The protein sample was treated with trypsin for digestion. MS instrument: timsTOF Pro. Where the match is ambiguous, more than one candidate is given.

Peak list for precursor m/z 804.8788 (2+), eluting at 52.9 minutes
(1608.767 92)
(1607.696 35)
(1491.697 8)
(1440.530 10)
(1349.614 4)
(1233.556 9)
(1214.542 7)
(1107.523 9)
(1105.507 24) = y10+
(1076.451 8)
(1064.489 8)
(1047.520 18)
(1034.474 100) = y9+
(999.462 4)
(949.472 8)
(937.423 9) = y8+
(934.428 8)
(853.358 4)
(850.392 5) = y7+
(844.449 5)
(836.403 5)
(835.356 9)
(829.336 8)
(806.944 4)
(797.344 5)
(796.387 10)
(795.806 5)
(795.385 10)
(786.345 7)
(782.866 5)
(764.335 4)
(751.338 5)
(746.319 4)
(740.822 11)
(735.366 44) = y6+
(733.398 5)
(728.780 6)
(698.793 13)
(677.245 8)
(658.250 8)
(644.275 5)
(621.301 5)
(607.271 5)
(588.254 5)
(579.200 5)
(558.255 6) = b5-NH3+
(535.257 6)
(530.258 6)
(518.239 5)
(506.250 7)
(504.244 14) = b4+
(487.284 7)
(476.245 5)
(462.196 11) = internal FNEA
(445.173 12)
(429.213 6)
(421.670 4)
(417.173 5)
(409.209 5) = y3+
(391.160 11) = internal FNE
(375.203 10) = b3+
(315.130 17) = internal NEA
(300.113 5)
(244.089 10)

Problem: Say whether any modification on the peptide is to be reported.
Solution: The answer is no.

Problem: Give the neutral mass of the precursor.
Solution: 1607.743 Da, i.e. (m/z − 1.00728) × 2.

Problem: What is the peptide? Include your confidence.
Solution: {"IFNEAPSDPTQDFK": "very high"}

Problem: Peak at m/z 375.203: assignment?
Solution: You are looking at b3+ at m/z 375.203, which corresponds to the first 3 residues (IFN), charge 1+.

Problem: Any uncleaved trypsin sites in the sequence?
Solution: Zero.

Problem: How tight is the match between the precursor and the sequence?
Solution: Calc. m/z 804.8807, error -2.3 ppm.

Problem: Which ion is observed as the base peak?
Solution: The peak at m/z 1034.474 comes from y9+, that is, the last 9 residues (PSDPTQDFK), charge 1+.